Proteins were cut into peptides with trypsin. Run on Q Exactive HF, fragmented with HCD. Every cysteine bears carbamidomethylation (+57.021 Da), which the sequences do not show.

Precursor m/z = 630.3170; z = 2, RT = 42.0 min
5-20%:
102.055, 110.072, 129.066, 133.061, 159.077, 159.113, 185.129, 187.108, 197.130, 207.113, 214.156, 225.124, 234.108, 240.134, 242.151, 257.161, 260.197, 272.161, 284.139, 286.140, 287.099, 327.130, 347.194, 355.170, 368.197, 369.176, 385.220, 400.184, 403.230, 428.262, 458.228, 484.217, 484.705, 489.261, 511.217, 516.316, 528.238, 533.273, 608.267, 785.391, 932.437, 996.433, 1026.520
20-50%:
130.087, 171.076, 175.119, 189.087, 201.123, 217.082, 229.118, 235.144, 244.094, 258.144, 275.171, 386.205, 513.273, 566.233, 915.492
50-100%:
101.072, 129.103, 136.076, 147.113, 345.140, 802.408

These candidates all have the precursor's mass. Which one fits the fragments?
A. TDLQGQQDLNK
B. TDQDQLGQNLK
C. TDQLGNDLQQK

It is C, TDQLGNDLQQK.

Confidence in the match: 0.99
Marked peaks: imm Q at 101.072 | y7 at 802.408 | y1 at 147.113 | b3 at 345.140 | y1-18 at 129.103 | b2 at 217.082 | y8 at 915.492 | y1-17 at 130.087 | y2-17 at 258.144 | y2 at 275.171 | a2 at 189.087 | y3-17 at 386.205 | y9-18^2 at 513.273 | y2-18 at 257.161 | LGND internal at 400.184 | GND internal at 287.099 | y4 at 516.316 | y3-18 at 385.220 | y3 at 403.230 | b3-18 at 327.130 | y9-17 at 1026.520 | b4 at 458.228